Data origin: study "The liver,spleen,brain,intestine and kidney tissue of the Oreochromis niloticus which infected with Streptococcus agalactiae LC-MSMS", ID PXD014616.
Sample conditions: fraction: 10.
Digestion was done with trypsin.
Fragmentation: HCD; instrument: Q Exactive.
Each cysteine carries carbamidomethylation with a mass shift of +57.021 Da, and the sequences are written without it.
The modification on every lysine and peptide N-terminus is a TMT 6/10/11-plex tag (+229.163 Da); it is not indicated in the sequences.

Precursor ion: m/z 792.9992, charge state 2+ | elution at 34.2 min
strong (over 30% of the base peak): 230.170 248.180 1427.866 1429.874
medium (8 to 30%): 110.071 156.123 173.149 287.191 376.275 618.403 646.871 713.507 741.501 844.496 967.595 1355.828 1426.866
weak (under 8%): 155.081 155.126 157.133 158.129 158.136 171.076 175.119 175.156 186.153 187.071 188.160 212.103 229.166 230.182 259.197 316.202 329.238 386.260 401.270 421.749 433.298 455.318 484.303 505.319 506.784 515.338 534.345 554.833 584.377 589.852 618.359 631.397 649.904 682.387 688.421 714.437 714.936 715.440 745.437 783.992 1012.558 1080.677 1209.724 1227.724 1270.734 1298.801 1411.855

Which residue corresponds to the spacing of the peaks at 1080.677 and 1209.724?
The observed gap, 129.047, agrees with the residue mass of glutamate (E), 129.043.

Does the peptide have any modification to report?
No, none.

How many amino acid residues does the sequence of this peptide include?
The peptide has 8 residues.

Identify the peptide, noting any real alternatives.
GPKPEIEK
Estimated confidence: probable, 95%

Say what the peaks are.
m/z 230.170: intact tag
m/z 259.197: a1
m/z 287.191: b1
m/z 376.275: y1
m/z 484.303: b5^2
m/z 505.319: y2
m/z 618.403: y3
m/z 649.904: y7^2
m/z 713.507: a3
m/z 741.501: b3
m/z 783.992: parent-H2O^2
m/z 844.496: y5
m/z 967.595: b5
m/z 1080.677: b6
m/z 1209.724: b7
m/z 1298.801: y7

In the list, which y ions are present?
y1, y2, y3, y5 and y7.

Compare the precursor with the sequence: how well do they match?
Referenced to the computed m/z of 793.0000, the error is -1.1 ppm.